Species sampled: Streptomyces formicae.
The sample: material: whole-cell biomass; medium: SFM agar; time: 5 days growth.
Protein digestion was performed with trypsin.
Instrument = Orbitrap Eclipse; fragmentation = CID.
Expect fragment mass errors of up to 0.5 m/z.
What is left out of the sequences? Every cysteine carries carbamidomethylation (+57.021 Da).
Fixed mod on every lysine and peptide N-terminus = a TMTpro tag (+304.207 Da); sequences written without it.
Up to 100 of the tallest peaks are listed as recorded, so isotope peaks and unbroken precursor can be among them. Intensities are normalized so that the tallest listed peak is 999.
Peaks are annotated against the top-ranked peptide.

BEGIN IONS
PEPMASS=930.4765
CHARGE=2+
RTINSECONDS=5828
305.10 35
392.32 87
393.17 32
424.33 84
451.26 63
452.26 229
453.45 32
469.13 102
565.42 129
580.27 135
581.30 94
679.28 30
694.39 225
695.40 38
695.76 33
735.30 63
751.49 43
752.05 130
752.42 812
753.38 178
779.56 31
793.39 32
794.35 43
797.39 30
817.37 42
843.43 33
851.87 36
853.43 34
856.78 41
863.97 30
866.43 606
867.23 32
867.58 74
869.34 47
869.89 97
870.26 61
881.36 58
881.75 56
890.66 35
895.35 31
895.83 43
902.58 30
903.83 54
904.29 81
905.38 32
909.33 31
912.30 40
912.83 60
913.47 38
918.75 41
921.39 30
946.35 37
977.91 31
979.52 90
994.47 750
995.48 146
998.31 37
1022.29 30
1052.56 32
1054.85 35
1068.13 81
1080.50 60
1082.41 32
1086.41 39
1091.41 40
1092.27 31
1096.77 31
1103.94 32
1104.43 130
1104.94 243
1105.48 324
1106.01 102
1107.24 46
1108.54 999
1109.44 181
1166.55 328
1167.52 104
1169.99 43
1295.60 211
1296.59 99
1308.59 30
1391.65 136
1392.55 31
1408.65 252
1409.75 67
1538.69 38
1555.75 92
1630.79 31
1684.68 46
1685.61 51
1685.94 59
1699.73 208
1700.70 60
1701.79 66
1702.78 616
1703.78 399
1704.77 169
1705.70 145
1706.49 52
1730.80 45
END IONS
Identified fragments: y3 +FFR 469.13, y6 +PGE 752.42, y7 +E 881.36, y8 +L 994.47, y10 +GD 1166.55, y11 +E 1295.60, y12 +L 1408.65, b1 +F 452.26, b2 +L 565.42, b3 +E 694.39, b4 +G 751.49, b5 +D 866.43, b6 +L 979.52, b7 +E 1108.54, b10 +PGE 1391.65, b11 +F 1538.69, b12 +F 1685.94, y2-NH3 305.10, y3-H2O 451.26, y4-H2O 580.27, y6-NH3 735.30, y9-H2O 1091.41, a1 424.33, b1 isotope 453.45, b3 isotope 695.40, y6 isotope 753.38, y8 isotope 995.48, y9-H2O isotope 1092.27, y10 isotope 1167.52, y11 isotope 1296.59, b10 isotope 1392.55, y12 isotope 1409.75
Proposed sequence: FLEGDLEPGEFFR [99%]
Molecular formula: C81[13C]7H127N17[15N]2O25
Mass error: -2.2 ppm
Matched intensity: 54%
Bonds covered: 10 of 12
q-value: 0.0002
From protein: Integral membrane protein (KY5_1752c, A0A291Q4R6)
Residues: 42-54